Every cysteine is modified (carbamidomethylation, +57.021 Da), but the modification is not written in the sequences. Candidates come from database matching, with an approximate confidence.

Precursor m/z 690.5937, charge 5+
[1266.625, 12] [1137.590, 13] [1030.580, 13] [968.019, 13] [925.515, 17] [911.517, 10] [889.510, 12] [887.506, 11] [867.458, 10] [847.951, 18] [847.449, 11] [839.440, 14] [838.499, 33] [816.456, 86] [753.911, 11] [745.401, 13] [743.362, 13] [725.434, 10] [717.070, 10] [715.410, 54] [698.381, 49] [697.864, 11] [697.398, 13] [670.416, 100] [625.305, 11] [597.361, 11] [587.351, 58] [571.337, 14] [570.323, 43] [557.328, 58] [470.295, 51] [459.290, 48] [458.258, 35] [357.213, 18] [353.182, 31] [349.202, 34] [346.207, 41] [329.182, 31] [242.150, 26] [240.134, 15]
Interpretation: TVKEVLPALENNKEQIQKIIETLTQQLQAK with an M+1 precursor (prob. 0.85); or none of these (prob. 0.15)
Mods: none | Elemental formula: C152H263N41O49 | Share of listed intensity explained: 73% | Bond coverage: 12 of 29 | From protein: Prefoldin subunit 2 (PFDN2, Q9UHV9) | Order taken from the database: T1-E4, P7-A8, L9-Q15, I16-Q17, K18-E21, T22-L23, Q28-K30
Matched peaks: 242.15 internal QI; 329.18 y3-NH3; 346.21 y3; 357.21 internal VKE; 458.26 b4; 459.29 y4; 470.30 internal KEVL; 557.33 b5; 570.32 y5-NH3; 587.35 y5; 670.42 b6; 698.38 y6-NH3; 715.41 y6; 816.46 y7; 838.50 b8; 847.45 b15++; 847.95 b15++ isotope; 911.52 y8-H2O; 968.02 b17++; 1030.58 y9

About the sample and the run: The biological material was derived from Homo sapiens. Experimental condition: clinical group: rheumatoid arthritis; material: CD14+ monocytes; method: LC-MS/MS Q Exactive. Cleavage enzyme: trypsin. The fragmentation method was HCD.